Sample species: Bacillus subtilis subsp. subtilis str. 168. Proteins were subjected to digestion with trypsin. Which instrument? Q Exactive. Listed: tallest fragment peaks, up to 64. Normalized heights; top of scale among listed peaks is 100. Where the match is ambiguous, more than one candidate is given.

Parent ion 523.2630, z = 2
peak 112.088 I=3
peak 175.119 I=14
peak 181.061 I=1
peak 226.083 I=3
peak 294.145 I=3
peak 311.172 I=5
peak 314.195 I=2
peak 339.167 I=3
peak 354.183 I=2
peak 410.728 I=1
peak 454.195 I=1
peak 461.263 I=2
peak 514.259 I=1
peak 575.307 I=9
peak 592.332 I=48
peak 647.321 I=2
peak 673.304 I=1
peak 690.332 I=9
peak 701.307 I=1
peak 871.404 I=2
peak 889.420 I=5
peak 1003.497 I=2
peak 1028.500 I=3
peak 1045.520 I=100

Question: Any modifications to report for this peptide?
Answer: Yes - cyclisation to pyroglutamate on the N-terminus.

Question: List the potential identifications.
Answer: [Gln->pyro-Glu]-QNIDNFRR (confidence 99%)

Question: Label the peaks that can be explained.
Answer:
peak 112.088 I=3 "R-NH3 immonium"
peak 175.119 I=14 "y(1)"
peak 181.061 I=1 "unknown"
peak 226.083 I=3 "b(2)"
peak 294.145 I=3 "unknown"
peak 311.172 I=5 "a(3)"
peak 314.195 I=2 "y(2)-NH3"
peak 339.167 I=3 "b(3)"
peak 354.183 I=2 "y(5)^2"
peak 410.728 I=1 "y(6)^2"
peak 454.195 I=1 "b(4)"
peak 461.263 I=2 "y(3)-NH3"
peak 514.259 I=1 "p-H2O^2"
peak 575.307 I=9 "y(4)-NH3"
peak 592.332 I=48 "y(4)"
peak 647.321 I=2 "unknown"
peak 673.304 I=1 "unknown"
peak 690.332 I=9 "y(5)-NH3"
peak 701.307 I=1 "unknown"
peak 871.404 I=2 "b(7)"
peak 889.420 I=5 "unknown"
peak 1003.497 I=2 "unknown"
peak 1028.500 I=3 "unknown"
peak 1045.520 I=100 "p"

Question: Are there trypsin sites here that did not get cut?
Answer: The count is 1, after R7.

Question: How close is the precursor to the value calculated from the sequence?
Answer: The m/z should be 523.2623 in theory, so the error is +1.3 ppm.